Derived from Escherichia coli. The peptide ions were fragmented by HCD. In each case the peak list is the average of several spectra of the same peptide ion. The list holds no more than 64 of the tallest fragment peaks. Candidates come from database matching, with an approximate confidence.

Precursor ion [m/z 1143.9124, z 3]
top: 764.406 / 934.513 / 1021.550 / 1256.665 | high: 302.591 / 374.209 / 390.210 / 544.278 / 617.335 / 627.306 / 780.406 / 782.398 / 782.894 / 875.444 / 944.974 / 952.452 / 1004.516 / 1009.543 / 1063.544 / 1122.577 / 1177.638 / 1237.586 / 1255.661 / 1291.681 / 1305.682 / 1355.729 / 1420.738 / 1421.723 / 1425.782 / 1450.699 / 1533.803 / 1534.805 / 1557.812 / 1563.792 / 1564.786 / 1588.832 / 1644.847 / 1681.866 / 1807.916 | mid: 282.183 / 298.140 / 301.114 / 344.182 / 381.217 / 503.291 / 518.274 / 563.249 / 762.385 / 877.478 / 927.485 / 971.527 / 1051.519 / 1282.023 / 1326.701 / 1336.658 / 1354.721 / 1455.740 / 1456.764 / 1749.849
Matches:
1. RDFVYVGDVADVNLWFLENGVSGIFNLGTGR - 99%
Organism: Escherichia coli
What each peak is: y4 390.210, y5 503.291, y6 617.335, y7 764.406, y8 877.478, y9 934.513, y10 1021.550, y12 1177.638, y13 1291.681, y14 1420.738, y15 1533.803, b4 518.274, b6 780.406, b8 952.452, b9 1051.519, b10 1122.577, b11 1237.586, b12 1336.658, b13 1450.699, b14 1563.792, b14++ 782.398, b15 1749.849, b15++ 875.444, y10-NH3 1004.516, b6-H2O 762.385, internal-ENG 301.114, b14++ isotope 782.894, y14 isotope 1421.723, y15 isotope 1534.805, b14 isotope 1564.786